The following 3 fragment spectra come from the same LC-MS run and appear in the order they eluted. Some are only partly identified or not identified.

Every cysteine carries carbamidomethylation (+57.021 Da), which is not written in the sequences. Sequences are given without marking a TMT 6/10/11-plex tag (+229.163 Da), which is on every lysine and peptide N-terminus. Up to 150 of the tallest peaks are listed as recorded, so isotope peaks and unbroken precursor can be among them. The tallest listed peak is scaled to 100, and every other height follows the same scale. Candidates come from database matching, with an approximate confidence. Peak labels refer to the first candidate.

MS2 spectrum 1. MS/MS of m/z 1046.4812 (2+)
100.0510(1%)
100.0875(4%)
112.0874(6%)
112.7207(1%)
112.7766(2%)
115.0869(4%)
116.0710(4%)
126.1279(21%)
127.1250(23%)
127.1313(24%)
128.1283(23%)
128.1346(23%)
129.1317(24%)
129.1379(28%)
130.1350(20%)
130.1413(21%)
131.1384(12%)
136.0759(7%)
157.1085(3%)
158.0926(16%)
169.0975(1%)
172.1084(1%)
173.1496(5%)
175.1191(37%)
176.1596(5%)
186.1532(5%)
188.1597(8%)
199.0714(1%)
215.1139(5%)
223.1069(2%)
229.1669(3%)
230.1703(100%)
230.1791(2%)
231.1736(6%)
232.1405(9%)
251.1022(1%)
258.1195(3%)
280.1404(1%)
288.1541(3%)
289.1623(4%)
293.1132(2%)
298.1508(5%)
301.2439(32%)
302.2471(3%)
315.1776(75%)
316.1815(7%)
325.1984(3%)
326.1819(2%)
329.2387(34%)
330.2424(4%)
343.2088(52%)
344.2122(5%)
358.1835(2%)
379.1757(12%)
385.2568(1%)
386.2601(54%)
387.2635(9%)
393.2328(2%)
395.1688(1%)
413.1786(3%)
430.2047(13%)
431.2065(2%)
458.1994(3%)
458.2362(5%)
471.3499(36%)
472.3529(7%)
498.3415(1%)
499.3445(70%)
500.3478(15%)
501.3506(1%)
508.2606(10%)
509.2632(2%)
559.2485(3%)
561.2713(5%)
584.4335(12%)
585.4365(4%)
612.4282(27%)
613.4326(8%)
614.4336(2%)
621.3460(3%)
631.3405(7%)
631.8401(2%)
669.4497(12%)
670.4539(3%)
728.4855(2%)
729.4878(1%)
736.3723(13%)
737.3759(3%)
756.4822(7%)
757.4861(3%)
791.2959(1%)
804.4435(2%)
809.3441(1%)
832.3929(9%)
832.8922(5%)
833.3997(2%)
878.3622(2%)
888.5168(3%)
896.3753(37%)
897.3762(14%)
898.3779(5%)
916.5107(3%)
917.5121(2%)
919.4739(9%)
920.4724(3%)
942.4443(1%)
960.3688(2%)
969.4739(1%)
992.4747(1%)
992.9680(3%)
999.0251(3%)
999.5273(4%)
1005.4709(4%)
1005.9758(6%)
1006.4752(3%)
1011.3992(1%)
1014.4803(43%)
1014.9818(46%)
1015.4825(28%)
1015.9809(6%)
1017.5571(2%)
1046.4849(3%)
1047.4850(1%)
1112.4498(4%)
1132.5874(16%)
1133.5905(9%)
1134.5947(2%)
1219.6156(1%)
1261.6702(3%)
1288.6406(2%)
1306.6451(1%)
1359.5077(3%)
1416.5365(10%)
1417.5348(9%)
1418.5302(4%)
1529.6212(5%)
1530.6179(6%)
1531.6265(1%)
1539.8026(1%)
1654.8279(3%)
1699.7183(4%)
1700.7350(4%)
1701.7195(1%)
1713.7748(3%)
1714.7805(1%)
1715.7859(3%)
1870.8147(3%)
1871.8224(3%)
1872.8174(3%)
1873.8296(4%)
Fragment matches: imm(R-NH3) at 112.0874, tag reporter at 126.1279, tag reporter at 127.1250, tag reporter at 127.1313, tag reporter at 128.1283, tag reporter at 128.1346, tag reporter at 129.1317, tag reporter at 129.1379, tag reporter at 130.1350, tag reporter at 130.1413, tag reporter at 131.1384, imm(Y) at 136.0759, y1-H2O+ at 157.1085, y1-NH3+ at 158.0926, y1+ at 175.1191, y2-NH3+ at 215.1139, internal SY-CO at 223.1069, cleaved tag at 230.1703, cleaved tag 13C at 231.1736, y2+ at 232.1405, internal SY at 251.1022, internal YE at 293.1132, a1+ at 301.2439, a1+ 13C at 302.2471, y3-CH4SO+ at 315.1776, y3-CH4SO+ 13C at 316.1815, b1+ at 329.2387, b1+ 13C at 330.2424, y3+ at 379.1757, b2+ at 386.2601, b2+ 13C at 387.2635, y4-CH4SO+ at 430.2047, y4-CH4SO+ 13C at 431.2065, a3+ at 471.3499, a3+ 13C at 472.3529, b3+ at 499.3445, b3+ 13C at 500.3478, b3+ 13C2 at 501.3506, y5-CH4SO+ at 559.2485, a4+ at 584.4335, a4+ 13C at 585.4365, b4+ at 612.4282, b4+ 13C at 613.4326, b4+ 13C2 at 614.4336, b5+ at 669.4497, b5+ 13C at 670.4539, a6+ at 728.4855, a6+ 13C at 729.4878, b6+ at 756.4822, b6+ 13C at 757.4861, y7-CH4SO+ at 809.3441, a7+ at 888.5168, y8-CH4SO+ at 896.3753, y8-CH4SO+ 13C at 897.3762, y8-CH4SO+ 13C2 at 898.3779, b7+ at 916.5107, b7+ 13C at 917.5121, y8+ at 960.3688, y9-CH4SO+ at 1011.3992, precursor-CH4SO++ at 1014.4803, precursor-CH4SO++ 13C at 1014.9818, precursor-CH4SO++ 13C2 at 1015.4825, precursor-CH4SO++ 13C3 at 1015.9809, b8+ at 1017.5571, precursor++ at 1046.4849, y10-CH4SO+ at 1112.4498, b9+ at 1132.5874, b9+ 13C at 1133.5905, b9+ 13C2 at 1134.5947, b10+ at 1219.6156, b11-H2O+ at 1288.6406, b11+ at 1306.6451, y12-CH4SO+ at 1359.5077, y13-CH4SO+ at 1416.5365, y13-CH4SO+ 13C at 1417.5348, y13-CH4SO+ 13C2 at 1418.5302, y14-CH4SO+ at 1529.6212, y14-CH4SO+ 13C at 1530.6179, y14-CH4SO+ 13C2 at 1531.6265, y16-CH4SO+ at 1699.7183, y16-CH4SO+ 13C at 1700.7350, b14+ at 1713.7748, b14+ 13C at 1714.7805
What it could be:
  VGLIGSCTN[Deamidated]SSYEDM[Oxidation]GR (0.99)
Cleavages seen: 14 of 16

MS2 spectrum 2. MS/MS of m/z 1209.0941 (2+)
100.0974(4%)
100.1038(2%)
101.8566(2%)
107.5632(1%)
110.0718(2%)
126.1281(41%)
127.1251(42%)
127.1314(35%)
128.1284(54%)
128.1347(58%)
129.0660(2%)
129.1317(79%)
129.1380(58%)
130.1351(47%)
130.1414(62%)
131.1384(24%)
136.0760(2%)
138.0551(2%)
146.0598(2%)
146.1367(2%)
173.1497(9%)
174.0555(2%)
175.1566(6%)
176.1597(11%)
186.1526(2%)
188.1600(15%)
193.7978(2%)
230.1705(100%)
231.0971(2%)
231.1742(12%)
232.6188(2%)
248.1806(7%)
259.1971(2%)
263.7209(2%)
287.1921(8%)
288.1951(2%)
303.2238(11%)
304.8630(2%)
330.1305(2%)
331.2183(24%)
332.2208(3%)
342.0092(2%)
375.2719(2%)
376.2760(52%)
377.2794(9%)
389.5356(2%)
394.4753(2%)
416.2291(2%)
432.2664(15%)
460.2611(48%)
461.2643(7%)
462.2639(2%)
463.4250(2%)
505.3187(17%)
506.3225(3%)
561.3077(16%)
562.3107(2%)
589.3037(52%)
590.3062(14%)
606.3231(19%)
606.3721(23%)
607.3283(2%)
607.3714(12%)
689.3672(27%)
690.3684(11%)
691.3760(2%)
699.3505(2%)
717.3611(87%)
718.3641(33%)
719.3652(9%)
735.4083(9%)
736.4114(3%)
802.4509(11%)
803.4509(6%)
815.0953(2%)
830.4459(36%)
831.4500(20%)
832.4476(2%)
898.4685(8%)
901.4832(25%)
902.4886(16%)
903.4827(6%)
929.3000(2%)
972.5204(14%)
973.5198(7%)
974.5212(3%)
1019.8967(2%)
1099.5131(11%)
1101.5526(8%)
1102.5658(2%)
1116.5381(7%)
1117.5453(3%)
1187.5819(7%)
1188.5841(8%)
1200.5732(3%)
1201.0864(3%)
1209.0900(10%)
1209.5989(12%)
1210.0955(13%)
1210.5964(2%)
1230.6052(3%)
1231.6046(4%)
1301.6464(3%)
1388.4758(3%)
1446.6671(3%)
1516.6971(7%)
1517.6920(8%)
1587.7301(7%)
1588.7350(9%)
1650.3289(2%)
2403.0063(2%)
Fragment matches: tag reporter at 126.1281, tag reporter at 127.1251, tag reporter at 127.1314, tag reporter at 128.1284, tag reporter at 128.1347, tag reporter at 129.1317, tag reporter at 129.1380, tag reporter at 130.1351, tag reporter at 130.1414, tag reporter at 131.1384, imm(Y) at 136.0760, cleaved tag at 230.1705, internal ET at 231.0971, cleaved tag 13C at 231.1742, a1+ at 303.2238, internal AEE at 330.1305, b1+ at 331.2183, b1+ 13C at 332.2208, y1+ at 376.2760, y1+ 13C at 377.2794, a2+ at 432.2664, b2+ at 460.2611, b2+ 13C at 461.2643, b2+ 13C2 at 462.2639, y2+ at 505.3187, y2+ 13C at 506.3225, a3+ at 561.3077, a3+ 13C at 562.3107, b3+ at 589.3037, b3+ 13C at 590.3062, y3+ at 606.3721, y3+ 13C at 607.3714, a4+ at 689.3672, a4+ 13C at 690.3684, a4+ 13C2 at 691.3760, b4-H2O+ at 699.3505, b4+ at 717.3611, b4+ 13C at 718.3641, b4+ 13C2 at 719.3652, y4+ at 735.4083, y4+ 13C at 736.4114, a5+ at 802.4509, a5+ 13C at 803.4509, b5+ at 830.4459, b5+ 13C at 831.4500, b5+ 13C2 at 832.4476, y5+ at 898.4685, b6+ at 901.4832, b6+ 13C at 902.4886, b7+ at 972.5204, b7+ 13C at 973.5198, b7+ 13C2 at 974.5212, y6-NH3+ at 1099.5131, y6+ at 1116.5381, y6+ 13C at 1117.5453, y7+ at 1187.5819, y7+ 13C at 1188.5841, precursor-NH3++ at 1200.5732, precursor++ at 1209.0900, precursor++ 13C at 1209.5989, precursor++ 13C2 at 1210.0955, precursor++ 13C3 at 1210.5964, b9+ at 1230.6052, b9+ 13C at 1231.6046, b10+ at 1301.6464, y10+ at 1516.6971, y10+ 13C at 1517.6920, y11+ at 1587.7301, y11+ 13C at 1588.7350
What it could be:
  TEEQIAAEEAW[Dioxidation]YETEK (0.90)
Cleavages seen: 14 of 15

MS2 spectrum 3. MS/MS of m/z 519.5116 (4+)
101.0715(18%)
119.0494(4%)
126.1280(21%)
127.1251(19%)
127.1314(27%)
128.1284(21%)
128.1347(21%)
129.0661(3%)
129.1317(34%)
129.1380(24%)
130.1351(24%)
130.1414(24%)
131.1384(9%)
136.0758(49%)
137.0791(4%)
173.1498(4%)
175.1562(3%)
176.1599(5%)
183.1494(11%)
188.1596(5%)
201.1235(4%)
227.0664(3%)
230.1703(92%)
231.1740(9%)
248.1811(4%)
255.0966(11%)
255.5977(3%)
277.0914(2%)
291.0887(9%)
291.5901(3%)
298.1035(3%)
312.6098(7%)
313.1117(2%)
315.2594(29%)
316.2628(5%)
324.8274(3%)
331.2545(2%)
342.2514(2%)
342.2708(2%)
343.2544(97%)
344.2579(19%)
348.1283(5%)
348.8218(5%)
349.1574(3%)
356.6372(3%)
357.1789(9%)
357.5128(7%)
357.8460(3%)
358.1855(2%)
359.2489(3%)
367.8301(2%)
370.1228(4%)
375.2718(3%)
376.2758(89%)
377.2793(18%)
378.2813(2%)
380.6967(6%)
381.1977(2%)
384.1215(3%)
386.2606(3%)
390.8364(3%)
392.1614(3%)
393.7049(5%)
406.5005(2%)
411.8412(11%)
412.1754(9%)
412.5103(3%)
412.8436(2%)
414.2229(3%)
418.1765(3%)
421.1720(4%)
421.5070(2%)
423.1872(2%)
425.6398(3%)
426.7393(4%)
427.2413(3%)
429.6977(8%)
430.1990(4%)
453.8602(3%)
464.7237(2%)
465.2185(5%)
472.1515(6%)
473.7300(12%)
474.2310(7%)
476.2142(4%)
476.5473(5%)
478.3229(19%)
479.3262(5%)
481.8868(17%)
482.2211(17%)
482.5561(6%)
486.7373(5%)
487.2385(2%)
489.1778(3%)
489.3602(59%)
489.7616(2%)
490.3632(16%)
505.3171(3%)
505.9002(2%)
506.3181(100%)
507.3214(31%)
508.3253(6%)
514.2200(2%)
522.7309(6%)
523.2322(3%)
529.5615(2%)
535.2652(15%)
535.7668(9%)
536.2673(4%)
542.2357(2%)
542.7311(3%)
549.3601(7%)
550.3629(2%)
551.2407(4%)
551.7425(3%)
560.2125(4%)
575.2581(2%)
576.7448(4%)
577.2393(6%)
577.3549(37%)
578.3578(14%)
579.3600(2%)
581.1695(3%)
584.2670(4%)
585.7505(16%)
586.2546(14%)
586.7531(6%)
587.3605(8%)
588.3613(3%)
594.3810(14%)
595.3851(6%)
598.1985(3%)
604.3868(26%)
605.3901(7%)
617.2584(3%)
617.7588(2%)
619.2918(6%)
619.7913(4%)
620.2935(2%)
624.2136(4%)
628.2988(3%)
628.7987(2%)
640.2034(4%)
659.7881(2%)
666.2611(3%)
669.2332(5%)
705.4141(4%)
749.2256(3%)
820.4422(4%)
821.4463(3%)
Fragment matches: no ion series assigned
What it could be: unidentified

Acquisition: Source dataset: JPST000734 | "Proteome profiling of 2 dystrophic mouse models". The sample under study is from Mus musculus. Conditions of this sample: strain: C57BL/6 background; material: tibialis anterior muscle; health: mixed: healthy and Duchenne muscular dystrophy models; multiplexed genotypes: wild type, mdx, mdx52 (3 mice each); fraction: IEF fraction 13. For digestion, trypsin was used. The mass spectrometer used was Q Exactive, with HCD as the fragmentation method.